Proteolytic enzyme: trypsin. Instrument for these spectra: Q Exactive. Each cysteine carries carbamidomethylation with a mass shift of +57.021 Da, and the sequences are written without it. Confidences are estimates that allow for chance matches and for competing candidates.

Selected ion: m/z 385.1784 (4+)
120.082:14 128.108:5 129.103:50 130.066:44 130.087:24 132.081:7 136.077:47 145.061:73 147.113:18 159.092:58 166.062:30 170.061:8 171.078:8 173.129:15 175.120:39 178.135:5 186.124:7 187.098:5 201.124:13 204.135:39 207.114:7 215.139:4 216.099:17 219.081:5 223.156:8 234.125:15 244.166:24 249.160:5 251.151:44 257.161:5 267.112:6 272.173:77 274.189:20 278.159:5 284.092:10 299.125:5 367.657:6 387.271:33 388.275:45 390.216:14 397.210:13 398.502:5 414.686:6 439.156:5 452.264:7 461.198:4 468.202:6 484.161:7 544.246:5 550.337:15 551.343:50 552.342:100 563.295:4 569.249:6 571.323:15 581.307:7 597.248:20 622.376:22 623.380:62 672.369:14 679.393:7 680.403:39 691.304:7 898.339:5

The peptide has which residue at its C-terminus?
K, lysine.

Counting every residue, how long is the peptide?
Length: 13 residues.

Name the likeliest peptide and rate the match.
IHGCELHEGDWGK
Estimated probability: 0.99

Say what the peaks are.
159.09 [immonium W], 129.10 [y1-H2O], 251.15 [b2], 204.14 [y2], 130.09 [y1-NH3], 597.25 [b5], 147.11 [y1], 390.22 [y3], 223.16 [a2], 691.30 [y6], 186.12 [y2-H2O], 414.69 [y7²⁺], 468.20 [b4], 569.25 [a5], 299.13 [b5²⁺], 544.25 [y5-H2O], 187.10 [y3-NH3²⁺]

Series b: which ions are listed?
b2, b4 and b5.

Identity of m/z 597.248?
For m/z 597.248, the assignment is b5: the first 5 residues (IHGCE), charge 1+.